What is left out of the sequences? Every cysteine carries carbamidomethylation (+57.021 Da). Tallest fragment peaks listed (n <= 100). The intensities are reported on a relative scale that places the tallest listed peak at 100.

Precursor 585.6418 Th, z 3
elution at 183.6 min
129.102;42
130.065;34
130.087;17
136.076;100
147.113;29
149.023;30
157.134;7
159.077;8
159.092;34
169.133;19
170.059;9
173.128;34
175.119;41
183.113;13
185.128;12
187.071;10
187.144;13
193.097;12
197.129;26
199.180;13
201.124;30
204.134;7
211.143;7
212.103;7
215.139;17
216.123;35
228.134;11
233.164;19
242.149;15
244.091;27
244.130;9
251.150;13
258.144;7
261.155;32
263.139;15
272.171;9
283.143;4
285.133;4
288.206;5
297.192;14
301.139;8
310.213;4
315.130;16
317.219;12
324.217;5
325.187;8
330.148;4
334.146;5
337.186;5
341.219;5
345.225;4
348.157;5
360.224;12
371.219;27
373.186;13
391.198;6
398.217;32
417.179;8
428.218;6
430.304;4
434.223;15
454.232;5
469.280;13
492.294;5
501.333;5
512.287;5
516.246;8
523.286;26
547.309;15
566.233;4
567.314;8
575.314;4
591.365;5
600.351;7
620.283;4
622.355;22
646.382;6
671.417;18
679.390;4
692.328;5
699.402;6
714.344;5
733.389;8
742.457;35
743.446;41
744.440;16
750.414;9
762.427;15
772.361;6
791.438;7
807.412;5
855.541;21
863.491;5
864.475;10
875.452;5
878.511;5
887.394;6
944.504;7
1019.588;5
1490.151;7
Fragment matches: 129.102 y1-H2O+; 130.087 y1-NH3+; 136.076 imm(Y); 147.113 y1+; 159.092 imm(W); 173.128 a2+; 183.113 b2-H2O+; 201.124 b2+; 244.130 y2-NH3+; 261.155 y2+; 330.148 b3-H2O+; 334.146 internal-M[Oxidation]SV; 341.219 internal-LQV; 348.157 b3+; 360.224 y3+; 373.186 internal-SVW; 391.198 internal-QVY; 417.179 b4-H2O+; 516.246 b5-H2O+; 523.286 y4+; 622.355 y5+; 733.389 y6-NH3+; 750.414 y6+; 863.491 y7+
Best candidate: SLM[Oxidation]SVWTALQVYVNK, probability 99%
Mods: oxidation on M3
Elemental formula: C80H127N19O23S
Calculated mass: 1753.9073 Da
Error: -2.1 ppm
Source protein: Adenylyl cyclase-associated protein (G4LVI8)
Location: 185-199
Order not shown by the fragments: S1-L2, S4-A8
Probable co-eluting peptide: IHFPLATYAPVISAEK, 3+, precursor 586.33. Ions: 251.150 b2+; 398.217 b3+; 434.223 y4+; 547.309 y5+; 679.390 b6+

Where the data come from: The sample was sourced from Schistosoma mansoni. Sample details: material: male posterior third (back end); time: adult, 45 days after mouse infection; sex: male. Protease for the digest: trypsin.